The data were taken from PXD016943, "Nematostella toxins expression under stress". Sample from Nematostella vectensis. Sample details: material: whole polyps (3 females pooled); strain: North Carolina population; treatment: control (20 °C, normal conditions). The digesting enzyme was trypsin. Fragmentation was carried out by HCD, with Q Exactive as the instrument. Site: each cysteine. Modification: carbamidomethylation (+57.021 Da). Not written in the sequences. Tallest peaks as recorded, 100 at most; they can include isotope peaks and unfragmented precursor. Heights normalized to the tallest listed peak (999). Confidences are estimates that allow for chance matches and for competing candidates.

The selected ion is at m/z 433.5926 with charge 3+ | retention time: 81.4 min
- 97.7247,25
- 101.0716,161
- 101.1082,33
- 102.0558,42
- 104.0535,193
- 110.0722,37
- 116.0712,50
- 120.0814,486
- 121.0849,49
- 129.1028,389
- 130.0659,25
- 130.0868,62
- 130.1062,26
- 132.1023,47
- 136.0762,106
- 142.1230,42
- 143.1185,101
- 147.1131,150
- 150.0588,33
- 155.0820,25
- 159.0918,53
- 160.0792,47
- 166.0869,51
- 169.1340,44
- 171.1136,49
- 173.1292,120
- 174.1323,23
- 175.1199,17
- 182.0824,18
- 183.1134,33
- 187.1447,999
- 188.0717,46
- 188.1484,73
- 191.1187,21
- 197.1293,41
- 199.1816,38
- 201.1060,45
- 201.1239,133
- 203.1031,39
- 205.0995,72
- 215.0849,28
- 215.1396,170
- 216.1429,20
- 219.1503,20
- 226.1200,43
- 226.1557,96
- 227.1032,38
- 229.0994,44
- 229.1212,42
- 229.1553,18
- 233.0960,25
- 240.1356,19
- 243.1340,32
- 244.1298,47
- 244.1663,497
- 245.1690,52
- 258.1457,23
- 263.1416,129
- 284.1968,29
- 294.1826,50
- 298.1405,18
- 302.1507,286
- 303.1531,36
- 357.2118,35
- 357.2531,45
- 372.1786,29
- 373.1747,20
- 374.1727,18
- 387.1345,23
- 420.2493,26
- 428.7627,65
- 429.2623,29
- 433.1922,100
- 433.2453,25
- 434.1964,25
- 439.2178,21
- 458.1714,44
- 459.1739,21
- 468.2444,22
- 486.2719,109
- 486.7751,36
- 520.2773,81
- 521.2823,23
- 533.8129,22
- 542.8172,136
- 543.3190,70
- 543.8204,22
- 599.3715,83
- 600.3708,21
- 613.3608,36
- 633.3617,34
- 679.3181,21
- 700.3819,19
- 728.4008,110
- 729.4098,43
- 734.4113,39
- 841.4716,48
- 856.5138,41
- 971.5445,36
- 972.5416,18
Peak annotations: 187.1447 (a2), 244.1663 (y2), 129.1028 (y1-H2O), 215.1396 (b2), 147.1131 (y1), 542.8172 (y9++), 486.2719 (y8++), 226.1557 (y2-H2O), 599.3715 (y5), 188.1484 (a2 isotope), 543.3190 (y9++ isotope), 428.7627 (y7++), 130.0868 (y1-NH3), 245.1690 (y2 isotope), 357.2531 (y3), 102.0558 (Imm-E), 197.1293 (b2-H2O), 856.5138 (y7), 971.5445 (y8), 486.7751 (y8++ isotope), 357.2118 (int(LDK)), 101.1082 (Imm-K), 429.2623 (y7++ isotope), 372.1786 (int(EIE)), 420.2493 (y7-NH3++), 130.1062 (y1-H2O isotope), 543.8204 (y9++ 2nd isotope), 533.8129 (y9-H2O++), 600.3708 (y5 isotope), 216.1429 (b2 isotope), 373.1747 (int(DKE)), 700.3819 (b6), 972.5416 (y8 isotope)
Ranking:
#1 TLLDKEIEIPK	0.99
Mods: none
Calculated mass: 1297.7493 Da
Precursor error: +5.1 ppm
Matched intensity: 47%
Cleavages seen: 7 of 10
Neutral mass: 1297.756 Da
Residues the ladder does not order: T1-L2, K5-E6, I7-E8